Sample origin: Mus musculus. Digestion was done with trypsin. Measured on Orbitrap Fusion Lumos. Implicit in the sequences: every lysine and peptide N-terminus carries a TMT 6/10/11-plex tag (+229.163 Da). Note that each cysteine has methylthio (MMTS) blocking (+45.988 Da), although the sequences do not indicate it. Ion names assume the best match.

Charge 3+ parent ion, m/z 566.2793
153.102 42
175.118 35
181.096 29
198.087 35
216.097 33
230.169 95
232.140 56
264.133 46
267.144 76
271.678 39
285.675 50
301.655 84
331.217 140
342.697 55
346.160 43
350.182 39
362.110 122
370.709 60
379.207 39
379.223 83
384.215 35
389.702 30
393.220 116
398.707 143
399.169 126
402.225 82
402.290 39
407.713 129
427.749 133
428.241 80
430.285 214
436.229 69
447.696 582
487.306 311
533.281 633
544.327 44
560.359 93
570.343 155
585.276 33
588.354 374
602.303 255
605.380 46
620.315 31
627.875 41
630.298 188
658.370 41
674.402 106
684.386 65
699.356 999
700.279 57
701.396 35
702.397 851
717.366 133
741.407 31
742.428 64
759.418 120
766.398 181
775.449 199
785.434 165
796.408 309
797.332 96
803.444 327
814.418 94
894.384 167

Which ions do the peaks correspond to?
175.12 = y1+ +R | 232.14 = y2+ +G | 379.21 = y3+ +F | 436.23 = y4+ +G | 533.28 = y5+ +P | 267.14 = y5++ | 700.28 = y6+ +S(ph) | 797.33 = y7+ +P | 399.17 = y7++ | 894.38 = y8+ +P | 447.70 = y8++ | 331.22 = b1+ +T | 430.29 = b2+ +V | 487.31 = b3+ +G | 588.35 = b4+ +T | 702.40 = b5+ +N | 803.44 = b6+ +T | 602.30 = y6-H3PO4+ | 301.66 = y6-H3PO4++ | 699.36 = y7-H3PO4+ | 350.18 = y7-H3PO4++ | 796.41 = y8-H3PO4+ | 398.71 = y8-H3PO4++ | 570.34 = b4-H2O+ | 684.39 = b5-H2O+ | 785.43 = b6-H2O+ | 402.29 = a2+ | 560.36 = a4+ | 674.40 = a5+ | 775.45 = a6+ | 198.09 = TN-H2O internal | 216.10 = TN internal | 362.11 = PPS(ph) internal | 230.17 = whole tag

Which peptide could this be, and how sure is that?
TVGTNTPPS(ph)PGFGR (confidence 0.99)

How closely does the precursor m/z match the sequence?
The theoretical m/z is 566.2801, which gives an error of -1.4 ppm.

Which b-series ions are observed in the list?
b1, b2, b3, b4, b5 and b6.

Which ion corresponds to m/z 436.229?
m/z: 436.229 | Ion: y4+ | Description: the last 4 residues (GFGR), charge 1+